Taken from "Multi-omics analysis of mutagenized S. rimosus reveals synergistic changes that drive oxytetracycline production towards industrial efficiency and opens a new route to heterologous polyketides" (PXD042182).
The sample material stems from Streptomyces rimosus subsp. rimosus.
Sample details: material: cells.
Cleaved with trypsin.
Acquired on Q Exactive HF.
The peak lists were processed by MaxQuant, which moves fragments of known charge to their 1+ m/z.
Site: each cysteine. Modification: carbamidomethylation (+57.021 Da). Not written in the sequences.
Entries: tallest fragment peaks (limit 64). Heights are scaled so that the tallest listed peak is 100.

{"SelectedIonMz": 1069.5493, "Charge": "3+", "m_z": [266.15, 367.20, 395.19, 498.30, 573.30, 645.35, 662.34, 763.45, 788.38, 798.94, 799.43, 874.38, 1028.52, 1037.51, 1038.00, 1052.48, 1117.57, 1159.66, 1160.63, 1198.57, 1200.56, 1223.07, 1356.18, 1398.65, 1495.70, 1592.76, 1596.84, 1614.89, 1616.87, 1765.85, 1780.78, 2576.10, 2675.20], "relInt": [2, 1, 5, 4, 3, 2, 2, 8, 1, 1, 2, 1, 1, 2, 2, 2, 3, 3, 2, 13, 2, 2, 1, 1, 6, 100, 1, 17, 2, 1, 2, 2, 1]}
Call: KQQLPPAPPTTPSVTAPPAEPQVGEDAETPR, strong, 90%
Modifications: none
Formula: C140H224N38O48
Bonds covered: 8 of 30
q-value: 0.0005
Protein match: Signal recognition particle receptor FtsY (ftsY, A0ABY3YXN3)
Location: 29-59
Matched peaks: {"y15": 1592.76, "b16": 1614.89, "y11": 1198.57, "b7": 763.45, "y14": 1495.70, "int(PPAE)": 395.19, "b4": 498.30, "b11": 1159.66, "y5": 573.30, "int(PPA)": 266.15, "b16-NH3²⁺": 799.43, "y13": 1398.65, "b16-H2O²⁺": 798.94, "int(APPT)": 367.20, "y15-NH3²⁺": 788.38}